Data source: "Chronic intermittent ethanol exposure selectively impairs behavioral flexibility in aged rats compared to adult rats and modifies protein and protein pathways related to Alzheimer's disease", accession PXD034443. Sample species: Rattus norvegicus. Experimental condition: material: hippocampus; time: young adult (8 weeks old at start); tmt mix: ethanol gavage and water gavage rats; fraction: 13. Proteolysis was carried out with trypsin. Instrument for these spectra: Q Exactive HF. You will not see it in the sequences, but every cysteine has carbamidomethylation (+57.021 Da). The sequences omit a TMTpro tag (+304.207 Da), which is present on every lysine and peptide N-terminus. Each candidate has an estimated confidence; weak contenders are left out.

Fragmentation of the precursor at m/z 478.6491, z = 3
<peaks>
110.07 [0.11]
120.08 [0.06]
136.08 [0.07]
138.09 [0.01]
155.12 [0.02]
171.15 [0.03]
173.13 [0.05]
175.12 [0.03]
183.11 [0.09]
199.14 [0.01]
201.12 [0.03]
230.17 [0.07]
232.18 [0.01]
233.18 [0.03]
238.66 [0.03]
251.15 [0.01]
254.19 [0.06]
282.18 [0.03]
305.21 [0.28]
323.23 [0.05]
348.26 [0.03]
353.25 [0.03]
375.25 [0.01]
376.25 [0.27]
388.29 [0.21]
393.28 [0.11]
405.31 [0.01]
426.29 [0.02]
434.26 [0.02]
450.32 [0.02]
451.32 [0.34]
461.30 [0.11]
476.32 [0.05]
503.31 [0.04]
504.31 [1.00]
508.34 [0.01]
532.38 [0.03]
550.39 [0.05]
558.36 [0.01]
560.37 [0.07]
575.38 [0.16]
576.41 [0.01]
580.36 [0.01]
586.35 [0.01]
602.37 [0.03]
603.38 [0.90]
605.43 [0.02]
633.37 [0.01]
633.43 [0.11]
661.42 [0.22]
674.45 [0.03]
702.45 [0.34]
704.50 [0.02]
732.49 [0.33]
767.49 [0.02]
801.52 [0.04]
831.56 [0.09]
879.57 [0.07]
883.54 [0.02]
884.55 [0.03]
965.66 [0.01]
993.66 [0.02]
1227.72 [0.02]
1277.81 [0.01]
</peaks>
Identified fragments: 155.12 [int(VT[-18.0106]-CO)], 171.15 [int(VV-CO)], 183.11 [int(VT[-18.0106])], 199.14 [int(VV)], 282.18 [int(VVT[-18.0106])], 305.21 [whole tag], 348.26 [a1], 376.25 [b1], 451.32 [y1], 476.32 [a2], 504.31 [b2], 532.38 [y2-H2O], 550.39 [y2], 575.38 [a3], 586.35 [b3-NH3], 603.38 [b3], 633.43 [y3], 674.45 [a4], 702.45 [b4], 732.49 [y4], 801.52 [b5], 831.56 [y5], 884.55 [b6]
Candidate: AQVVVT[-18.0106]VK, probability 0.90
Theoretical neutral mass: 1432.9263 Da
Precursor error: -0.6 ppm
Share of listed intensity explained: 70%
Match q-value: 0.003
Observed mass: 1432.925 Da